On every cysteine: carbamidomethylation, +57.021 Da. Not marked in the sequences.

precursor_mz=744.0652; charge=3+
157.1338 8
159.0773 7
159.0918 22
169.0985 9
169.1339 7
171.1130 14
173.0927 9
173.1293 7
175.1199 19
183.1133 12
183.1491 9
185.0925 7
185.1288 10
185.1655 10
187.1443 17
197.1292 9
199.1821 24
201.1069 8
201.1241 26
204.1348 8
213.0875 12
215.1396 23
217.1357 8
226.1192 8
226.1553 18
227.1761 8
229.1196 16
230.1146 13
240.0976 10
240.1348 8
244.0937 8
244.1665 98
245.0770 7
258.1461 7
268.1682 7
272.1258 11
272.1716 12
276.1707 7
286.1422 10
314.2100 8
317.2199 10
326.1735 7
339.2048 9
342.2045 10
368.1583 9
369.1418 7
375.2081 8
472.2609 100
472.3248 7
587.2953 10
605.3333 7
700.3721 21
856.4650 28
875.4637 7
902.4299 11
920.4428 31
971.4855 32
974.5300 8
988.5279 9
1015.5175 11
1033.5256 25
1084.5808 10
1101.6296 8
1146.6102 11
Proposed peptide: ETFKVAEDLLIDGVLDPMPK [0.99]
Molecular formula: C101H164N22O32S; Calculated mass: 2229.1603 Da; Precursor mass error: +6.0 ppm; Matched intensity: 60%; Cleavages seen: 10 of 19
Fragment matches: 244.1665 -> y2, 375.2081 -> y3, 472.2609 -> y4, 700.3721 -> y6, 856.4650 -> y8, 971.4855 -> y9, 1084.5808 -> y10, 605.3333 -> b5, 920.4428 -> b8, 1033.5256 -> b9, 1146.6102 -> b10, 226.1553 -> y2-H2O, 213.0875 -> b2-H2O, 902.4299 -> b8-H2O, 1015.5175 -> b9-H2O, 171.1130 -> int VA, 199.1821 -> int LL-CO, 201.1241 -> int DL-CO, 227.1761 -> int LL, 229.1196 -> int DL, 245.0770 -> int ED, 272.1258 -> int DGV, 276.1707 -> int FK, 286.1422 -> int IDG, 326.1735 -> int LDP, 342.2045 -> int DLL

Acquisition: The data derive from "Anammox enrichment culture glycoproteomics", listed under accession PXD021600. The study covers Candidatus Kuenenia stuttgartensis and Candidatus Brocadia sapporoensis. Sample conditions: material: enrichment culture biomass. Proteins were subjected to digestion with trypsin. Note that the data were acquired on Q Exactive with HCD fragmentation.